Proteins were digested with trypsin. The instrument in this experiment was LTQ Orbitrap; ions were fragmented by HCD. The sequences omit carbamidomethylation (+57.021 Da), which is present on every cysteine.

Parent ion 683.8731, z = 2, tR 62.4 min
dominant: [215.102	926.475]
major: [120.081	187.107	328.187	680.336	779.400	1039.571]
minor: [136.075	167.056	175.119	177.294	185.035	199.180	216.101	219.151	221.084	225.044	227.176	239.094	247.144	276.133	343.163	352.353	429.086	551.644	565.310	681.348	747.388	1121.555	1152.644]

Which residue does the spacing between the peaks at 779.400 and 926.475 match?
Spacing 147.075 -> phenylalanine (F), residue mass 147.068.

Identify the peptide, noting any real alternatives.
DVLLFVDNIYR
Confidence: near certain

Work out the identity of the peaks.
120.081 imm F, 136.075 imm Y, 175.119 y1, 187.107 a2, 199.180 int. LL-CO, 215.102 b2, 219.151 int. FV-CO, 227.176 int. LL, 247.144 int. FV, 328.187 b3, 343.163 int. DNI, 565.310 y4, 680.336 y5, 779.400 y6, 926.475 y7, 1152.644 y9

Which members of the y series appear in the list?
y1, y4, y5, y6, y7 and y9.

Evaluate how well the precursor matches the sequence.
Error in ppm: +1.8 (calculated m/z 683.8719).

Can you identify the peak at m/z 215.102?
The peak at m/z 215.102 belongs to b2, i.e. the first 2 residues (DV), charge 1+.

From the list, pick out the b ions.
b2 and b3.